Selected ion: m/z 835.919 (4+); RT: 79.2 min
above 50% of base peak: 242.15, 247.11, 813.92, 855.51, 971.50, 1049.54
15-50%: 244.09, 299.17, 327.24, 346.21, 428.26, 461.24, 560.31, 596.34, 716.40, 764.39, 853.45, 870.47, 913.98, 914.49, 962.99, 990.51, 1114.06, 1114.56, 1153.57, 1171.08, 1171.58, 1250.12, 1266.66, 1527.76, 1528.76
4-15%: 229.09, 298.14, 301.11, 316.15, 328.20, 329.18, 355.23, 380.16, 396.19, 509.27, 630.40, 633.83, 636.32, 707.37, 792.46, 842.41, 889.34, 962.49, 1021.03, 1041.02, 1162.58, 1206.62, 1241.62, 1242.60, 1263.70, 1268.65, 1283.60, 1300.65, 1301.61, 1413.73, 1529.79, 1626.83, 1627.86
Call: GLAIGNGC[Carbamidomethyl]VSANEGVDSLVNFLYHHGVVDQAK
Probability: 99%
Mods: carbamidomethylation on C8
Molecular formula: C145H226N42O47S
Calculated mass: 3339.6306 Da
Share of listed intensity explained: 72%
Bonds covered: 21 of 31
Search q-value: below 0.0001
Observed mass: 3339.647 Da
Residues whose order the peaks leave open: G1-A3, G5-V9, S10-A11, G26-V27, Q30-K32
Fragment matches: y3+ (346.21); y4+ (461.24); y5+ (560.31); y7+ (716.40); y8+ (853.45); y9+ (990.51); y10+ (1153.57); y11+ (1266.66); y11++ (633.83); y12+ (1413.73); y12++ (707.37); y13+ (1527.76); y13++ (764.39); y14++ (813.92); y15++ (870.47); y16++ (913.98); y17++ (971.50); y18++ (1021.03); y19++ (1049.54); y20++ (1114.06); y21++ (1171.08); y23++ (1250.12); b3+ (242.15); b4+ (355.23); b9+ (842.41); y3-H2O+ (328.20); y3-NH3+ (329.18); y17-H2O++ (962.49); y17-NH3++ (962.99); y19-NH3++ (1041.02); y23-NH3++ (1241.62); b6-NH3+ (509.27); a4+ (327.24); internal-GNG (229.09); internal-NE (244.09); internal-DSL-H2O (298.14); internal-NEG (301.11); internal-DSL (316.15); y16++ iso1 (914.49); y21++ iso1 (1171.58); y13+ iso1 (1528.76)
Likely co-fragmented peptide: TPLGQVPVLSVDGFEIPQSAAIIR, 3+, precursor 836.47. Ions: b6+ (596.34); y6+ (630.40); b8+ (792.46); y8+ (855.51); b13+ (1263.70)

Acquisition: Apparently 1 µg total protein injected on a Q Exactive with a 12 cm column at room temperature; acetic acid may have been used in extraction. The enzyme used for digestion was trypsin. The experiment used HCD for fragmentation.